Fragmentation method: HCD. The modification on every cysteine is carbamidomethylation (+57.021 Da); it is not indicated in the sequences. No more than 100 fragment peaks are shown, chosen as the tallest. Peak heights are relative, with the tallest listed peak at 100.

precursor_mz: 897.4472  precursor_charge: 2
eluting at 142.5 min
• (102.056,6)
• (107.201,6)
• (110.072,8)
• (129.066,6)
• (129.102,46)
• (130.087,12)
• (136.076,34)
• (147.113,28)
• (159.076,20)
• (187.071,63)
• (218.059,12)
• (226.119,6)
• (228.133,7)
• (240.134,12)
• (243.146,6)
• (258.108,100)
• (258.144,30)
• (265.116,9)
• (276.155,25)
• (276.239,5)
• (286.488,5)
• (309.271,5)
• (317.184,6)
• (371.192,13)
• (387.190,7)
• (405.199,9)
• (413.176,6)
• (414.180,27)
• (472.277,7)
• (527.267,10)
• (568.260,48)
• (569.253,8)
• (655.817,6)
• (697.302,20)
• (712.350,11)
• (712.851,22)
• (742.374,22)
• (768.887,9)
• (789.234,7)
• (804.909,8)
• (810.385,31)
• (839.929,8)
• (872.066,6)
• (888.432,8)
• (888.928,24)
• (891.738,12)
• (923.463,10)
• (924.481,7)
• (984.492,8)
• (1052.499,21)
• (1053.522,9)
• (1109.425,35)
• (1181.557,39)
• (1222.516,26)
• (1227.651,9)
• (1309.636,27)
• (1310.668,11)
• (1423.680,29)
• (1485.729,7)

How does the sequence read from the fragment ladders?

For the precursor at m/z 897.4472 in charge state 2+, the neutral mass is 1792.880 Da.

The y series is read from the C-terminus and starts from water plus a proton (19.018):
y1 147.113: +128.095 = K
y2 276.155: +129.042 = E
y3 405.199: +129.044 = E
y4 568.260: +163.061 = Y
y5 697.302: +129.042 = E
y6 810.385: +113.083 = L/I
y7 923.463: +113.078 = L/I
y9 1181.557: +258.094 = tentatively E + E
y10 1309.636: +128.079 = K
y11 1423.680: +114.044 = N
Mass difference, last y ion to MH+: 370.21 = an unassigned stretch

b series, reading in from the N-terminus, initial value a proton (1.007):
b? 187.071: +186.064 = a gap (could be W, or A + D, or E + G, in either order)
b? 258.108: +71.037 = A
b? 371.192: +113.084 = L/I
b? 742.374: +371.182 = an unassigned stretch
b? 984.492: +242.118 = a gap (could be E + L/I, or K + N, or N + Q, in either order)

b 742.374 plus y 1181.557 differs from the neutral mass plus two protons by 129.04 = E
b 742.374 plus y 923.463 differs from the neutral mass plus two protons by 129.06 = E

From these steps alone: (186.064 Da)ALNKEELLEYEEK. I and L are not distinguished.

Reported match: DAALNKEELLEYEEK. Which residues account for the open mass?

186.064: DA, 186.064 by calculation
Whole peptide: calculated 1792.873 Da, measured 1792.880.

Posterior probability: 0.99
Fragment ions: b3 = 258.108, b2 = 187.071, y4 = 568.260, y1-H2O = 129.102, y9 = 1181.557, imm Y = 136.076, y6 = 810.385, y2-H2O = 258.144, y11 = 1423.680, y1 = 147.113, y10 = 1309.636, y2 = 276.155, p-NH3 2+ = 888.928, b7 = 742.374, y5 = 697.302, a2 = 159.076, b4 = 371.192, y1-NH3 = 130.087, y11 2+ = 712.350, y7 = 923.463, y3 = 405.199, y12 2+ = 768.887, b9 = 984.492, p-H2O 2+ = 888.432, y14 2+ = 839.929, y3-H2O = 387.190, int. LN = 228.133, imm E = 102.056, int. NK = 243.146